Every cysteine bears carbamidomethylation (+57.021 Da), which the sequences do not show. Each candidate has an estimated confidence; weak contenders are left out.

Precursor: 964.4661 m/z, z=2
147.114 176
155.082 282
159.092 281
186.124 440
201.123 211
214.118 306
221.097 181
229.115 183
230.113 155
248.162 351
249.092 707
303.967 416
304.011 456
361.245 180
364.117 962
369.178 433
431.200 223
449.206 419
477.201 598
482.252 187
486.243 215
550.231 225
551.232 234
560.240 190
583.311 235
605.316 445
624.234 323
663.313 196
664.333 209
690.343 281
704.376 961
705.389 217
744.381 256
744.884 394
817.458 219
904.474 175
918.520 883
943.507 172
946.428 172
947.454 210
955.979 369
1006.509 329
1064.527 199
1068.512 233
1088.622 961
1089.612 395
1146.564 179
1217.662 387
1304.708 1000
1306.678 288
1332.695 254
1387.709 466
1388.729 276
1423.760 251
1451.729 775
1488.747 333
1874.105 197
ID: M(ox)TDIM(ox)SEGITIVEDITK
Posterior probability: 0.99
Modifications: oxidation on M1 and oxidation on M5 | Elemental formula: C80H138N18O32S2 | Theoretical neutral mass: 1926.9166 Da | Error: +0.5 ppm | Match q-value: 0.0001 | Protein's organism: Danio rerio | Stretches of unproven order: M1-T2, G8-I9, E13-D14
Identified fragments:
147.114 176 y_1
155.082 282 ?
159.092 281 ?
186.124 440 ?
201.123 211 ?
214.118 306 ?
221.097 181 a_2
229.115 183 ?
230.113 155 ?
248.162 351 y_2
249.092 707 b_2
303.967 416 ?
304.011 456 ?
361.245 180 y_3
364.117 962 b_3
369.178 433 ?
431.200 223 ?
449.206 419 a_4
477.201 598 b_4
482.252 187 ?
486.243 215 ?
550.231 225 ?
551.232 234 ?
560.240 190 b_5-CH4SO
583.311 235 ?
605.316 445 y_5
624.234 323 b_5
663.313 196 ?
664.333 209 ?
690.343 281 ?
704.376 961 y_6
705.389 217 ?
744.381 256 ?
744.884 394 ?
817.458 219 y_7
904.474 175 ?
918.520 883 y_8
943.507 172 ?
946.428 172 ?
947.454 210 ?
955.979 369 ?
1006.509 329 ?
1064.527 199 ?
1068.512 233 ?
1088.622 961 y_10
1089.612 395 ?
1146.564 179 ?
1217.662 387 y_11
1304.708 1000 y_12
1306.678 288 ?
1332.695 254 ?
1387.709 466 ?
1388.729 276 ?
1423.760 251 ?
1451.729 775 y_13
1488.747 333 ?
1874.105 197 ?

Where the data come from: Sample organism: Danio rerio. Conditions of this sample: material: photoreceptor outer segments (retina); genotype: bbs1 knockout; time: adult, 5 months; extract: sucrose gradient enriched outer segments. The peptides come from proteins digested with trypsin. Acquisition: HCD on Q Exactive HF.